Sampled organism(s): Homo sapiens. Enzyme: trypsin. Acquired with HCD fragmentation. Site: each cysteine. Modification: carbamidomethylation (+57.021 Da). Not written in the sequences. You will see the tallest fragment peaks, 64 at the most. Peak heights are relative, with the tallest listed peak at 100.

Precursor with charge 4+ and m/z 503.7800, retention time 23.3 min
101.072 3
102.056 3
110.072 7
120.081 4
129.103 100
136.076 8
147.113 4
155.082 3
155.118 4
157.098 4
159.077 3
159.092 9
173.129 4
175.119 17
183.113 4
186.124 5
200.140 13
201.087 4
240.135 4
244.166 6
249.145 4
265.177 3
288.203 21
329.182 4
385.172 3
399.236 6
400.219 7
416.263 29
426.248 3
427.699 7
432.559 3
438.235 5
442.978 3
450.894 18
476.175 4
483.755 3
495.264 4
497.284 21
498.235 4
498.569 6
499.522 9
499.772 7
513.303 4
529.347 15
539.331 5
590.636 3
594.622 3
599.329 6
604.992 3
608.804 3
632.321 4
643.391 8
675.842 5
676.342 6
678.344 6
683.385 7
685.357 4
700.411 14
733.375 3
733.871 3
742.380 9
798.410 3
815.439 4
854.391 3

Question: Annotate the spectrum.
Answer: 101.072: Q immonium, 102.056: E immonium, 175.119: y1, 183.113: b2-NH3, 186.124: GK internal, 200.140: b2, 201.087: EA internal, 265.177: y4++, 288.203: y2, 329.182: b3, 399.236: y3-NH3, 400.219: b4, 416.263: y3, 438.235: b13+++, 499.522: parent-NH3++++, 499.772: parent-NH3++++ M+1, 513.303: b5, 529.347: y4, 599.329: b12++, 604.992: y17+++, 643.391: y5, 683.385: y6-NH3, 685.357: b14++, 700.411: y6, 733.375: b15-H2O++, 733.871: b15-NH3++, 742.380: b15++, 798.410: y7-NH3, 815.439: y7

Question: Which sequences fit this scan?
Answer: AKEALGKAKDANN(+0.98)GNLQLR
How sure: 0.98